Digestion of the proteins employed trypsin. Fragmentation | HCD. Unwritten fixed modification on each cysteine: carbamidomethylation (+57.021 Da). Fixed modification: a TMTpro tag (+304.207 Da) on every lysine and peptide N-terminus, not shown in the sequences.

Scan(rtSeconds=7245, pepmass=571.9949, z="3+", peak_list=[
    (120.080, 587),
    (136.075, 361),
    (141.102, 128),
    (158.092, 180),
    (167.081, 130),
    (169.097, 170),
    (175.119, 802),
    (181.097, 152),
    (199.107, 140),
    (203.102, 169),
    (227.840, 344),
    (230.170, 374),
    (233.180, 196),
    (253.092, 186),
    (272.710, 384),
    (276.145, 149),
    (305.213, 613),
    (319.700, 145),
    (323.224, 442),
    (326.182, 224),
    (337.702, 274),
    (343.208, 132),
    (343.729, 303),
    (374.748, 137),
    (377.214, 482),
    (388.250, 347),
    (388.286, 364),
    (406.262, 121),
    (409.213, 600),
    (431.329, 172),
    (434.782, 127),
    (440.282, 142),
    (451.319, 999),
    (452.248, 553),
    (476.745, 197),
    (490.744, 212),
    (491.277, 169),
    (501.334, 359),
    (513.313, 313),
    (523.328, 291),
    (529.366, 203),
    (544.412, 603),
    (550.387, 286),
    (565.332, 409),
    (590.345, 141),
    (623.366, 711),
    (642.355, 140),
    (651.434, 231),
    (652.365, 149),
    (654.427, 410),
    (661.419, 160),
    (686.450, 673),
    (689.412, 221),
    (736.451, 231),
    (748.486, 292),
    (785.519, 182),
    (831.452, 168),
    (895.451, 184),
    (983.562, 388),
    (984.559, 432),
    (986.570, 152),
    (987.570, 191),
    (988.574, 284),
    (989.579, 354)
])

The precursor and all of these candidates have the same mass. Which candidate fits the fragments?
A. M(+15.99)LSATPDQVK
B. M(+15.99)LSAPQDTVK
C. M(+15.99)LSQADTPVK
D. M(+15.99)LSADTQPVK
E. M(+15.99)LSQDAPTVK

E = M(+15.99)LSQDAPTVK. b and y ions with a match: 5 for A, 6 for B, 7 for C, 6 for D and 9 for E.

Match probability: 0.99
Peak identities: 305.21 -> intact tag | 374.75 -> y4^2 | 451.32 -> y1 | 452.25 -> b1 | 501.33 -> b2-64 | 550.39 -> y2 | 565.33 -> b2 | 651.43 -> y3 | 652.37 -> b3 | 748.49 -> y4 | 831.45 -> b5-64 | 895.45 -> b5
Probably co-isolated: ADVVLPAR [z=2] - 175.12 -> y1 | 343.21 -> y3 | 491.28 -> b2 | 590.35 -> b3 | 654.43 -> y6 | 689.41 -> b4